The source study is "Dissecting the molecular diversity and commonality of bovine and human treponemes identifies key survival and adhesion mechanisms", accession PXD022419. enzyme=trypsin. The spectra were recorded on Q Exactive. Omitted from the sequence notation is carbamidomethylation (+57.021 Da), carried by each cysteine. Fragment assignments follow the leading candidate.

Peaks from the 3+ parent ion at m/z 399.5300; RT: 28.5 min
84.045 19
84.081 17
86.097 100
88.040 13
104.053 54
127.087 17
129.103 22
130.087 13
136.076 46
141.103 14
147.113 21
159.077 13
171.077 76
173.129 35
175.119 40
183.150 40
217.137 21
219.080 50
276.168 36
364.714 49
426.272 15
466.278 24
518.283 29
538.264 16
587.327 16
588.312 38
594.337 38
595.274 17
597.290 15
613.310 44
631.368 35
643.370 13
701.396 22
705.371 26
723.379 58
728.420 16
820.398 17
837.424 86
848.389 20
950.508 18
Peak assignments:
175.119 y1 +R
466.278 y3 +YK
594.337 y4 +Q
723.379 y5 +E
837.424 y6 +N
950.508 y7 +L
705.371 y5-H2O
820.398 y6-NH3
88.040 a1
219.080 a2
84.045 Imm-E-H2O
84.081 Imm-K-NH3
86.097 Imm-L/I
104.053 Imm-M
136.076 Imm-Y
Hits:
  DMLNEQYKR [very strong]
Precursor error: +2.2 ppm; Bonds covered: 6 of 8; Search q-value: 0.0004; Protein match: Protein HflK (hflK, A0AAE6ITY0); Measured neutral mass: 1195.568 Da; Order not shown by the fragments: D1-M2, Y7-K8